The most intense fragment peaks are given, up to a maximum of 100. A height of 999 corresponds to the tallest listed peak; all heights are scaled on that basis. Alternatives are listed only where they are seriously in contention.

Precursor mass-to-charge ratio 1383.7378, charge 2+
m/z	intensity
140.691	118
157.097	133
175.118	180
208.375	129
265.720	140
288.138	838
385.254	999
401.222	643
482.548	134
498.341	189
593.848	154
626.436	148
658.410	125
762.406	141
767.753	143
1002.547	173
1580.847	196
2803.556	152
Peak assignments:
157.097  b1
175.118  y1
288.138  b2
385.254  y3
401.222  b3
498.341  y4
626.436  y5
1002.547  y19^2+
Candidates, best first:
- [+43.0058]-IMLFTGGPPTQGPGMVVGDELKIPIR | 40%
- something else | 60%

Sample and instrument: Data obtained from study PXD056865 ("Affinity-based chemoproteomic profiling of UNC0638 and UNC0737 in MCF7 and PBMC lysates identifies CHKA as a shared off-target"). Source organism: Homo sapiens. Conditions of this sample: strain: MCF7; material: whole cell lysate; extract: affinity pull-down on immobilised UNC0965 (biotinylated UNC0638). Digest: trypsin. Measurements were performed with Q Exactive as the instrument. These are deconvoluted peaks, so an ion of higher charge, the precursor included, can appear at its 1+ m/z.